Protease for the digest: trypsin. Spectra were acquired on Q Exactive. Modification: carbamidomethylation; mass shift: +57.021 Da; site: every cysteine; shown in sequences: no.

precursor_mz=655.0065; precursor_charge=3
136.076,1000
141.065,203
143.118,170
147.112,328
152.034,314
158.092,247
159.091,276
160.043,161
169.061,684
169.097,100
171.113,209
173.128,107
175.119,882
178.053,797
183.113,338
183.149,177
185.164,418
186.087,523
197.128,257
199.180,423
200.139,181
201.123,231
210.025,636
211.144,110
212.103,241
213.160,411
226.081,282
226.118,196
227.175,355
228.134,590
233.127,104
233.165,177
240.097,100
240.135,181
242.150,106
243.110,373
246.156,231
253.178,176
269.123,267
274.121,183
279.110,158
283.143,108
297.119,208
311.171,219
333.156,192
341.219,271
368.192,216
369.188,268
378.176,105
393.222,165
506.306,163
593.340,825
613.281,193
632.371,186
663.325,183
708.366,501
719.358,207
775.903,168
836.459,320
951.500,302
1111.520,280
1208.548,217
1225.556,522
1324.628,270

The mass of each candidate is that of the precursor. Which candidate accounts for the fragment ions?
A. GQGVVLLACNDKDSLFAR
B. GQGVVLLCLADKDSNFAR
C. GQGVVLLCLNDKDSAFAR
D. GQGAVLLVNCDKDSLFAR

The answer is GQGAVLLVNCDKDSLFAR, option D.

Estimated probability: 0.99
Peak annotations: 175.119 y1; 593.340 y5; 169.061 b2-NH3; 228.134 GAV internal; 186.087 b2; 1225.556 y10; 708.366 y6; 243.110 b3; 836.459 y7; 951.500 y8; 226.081 b3-NH3; 1111.520 y9; 341.219 GAVL internal; 1324.628 y11; 158.092 a2; 246.156 y2; 1208.548 y10-NH3; 297.119 b4-NH3; 719.358 y12^2; 613.281 y10^2; 775.903 y13^2; 393.222 y3; 506.306 y4